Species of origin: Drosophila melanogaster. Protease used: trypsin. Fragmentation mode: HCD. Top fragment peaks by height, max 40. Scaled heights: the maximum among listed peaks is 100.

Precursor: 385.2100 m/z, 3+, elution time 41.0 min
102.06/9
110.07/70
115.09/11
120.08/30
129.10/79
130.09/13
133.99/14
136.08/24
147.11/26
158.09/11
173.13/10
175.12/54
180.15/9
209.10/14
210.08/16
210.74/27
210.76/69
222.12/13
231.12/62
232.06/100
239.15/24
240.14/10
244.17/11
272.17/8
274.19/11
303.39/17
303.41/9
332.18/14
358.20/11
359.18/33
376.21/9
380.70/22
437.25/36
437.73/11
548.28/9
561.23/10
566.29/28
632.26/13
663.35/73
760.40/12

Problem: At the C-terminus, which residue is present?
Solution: Arginine, written R.

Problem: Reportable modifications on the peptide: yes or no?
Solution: No, there is none to report.

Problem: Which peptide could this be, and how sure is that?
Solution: {"QKHPPEYVR": "99%"}

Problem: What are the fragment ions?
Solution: 102.06 imm(E) | 110.07 imm(H) | 136.08 imm(Y) | 158.09 y1-NH3 | 175.12 y1 | 239.15 b2-H2O | 240.14 b2-NH3 | 274.19 y2 | 332.18 y5(2+) | 376.21 b3-H2O | 380.70 y6(2+) | 437.25 y3 | 548.28 y4-H2O | 566.29 y4 | 663.35 y5 | 760.40 y6

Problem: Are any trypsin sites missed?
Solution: The chain stayed uncut after K2, which makes 1.

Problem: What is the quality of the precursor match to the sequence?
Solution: Calculation gives m/z 385.2086, hence an error of +3.6 ppm.

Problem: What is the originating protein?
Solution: asparagine--tRNA ligase (AsnRS-m, Q7JZR5), residues 114 to 122.

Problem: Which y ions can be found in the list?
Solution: y1, y2, y3, y4, y5 and y6.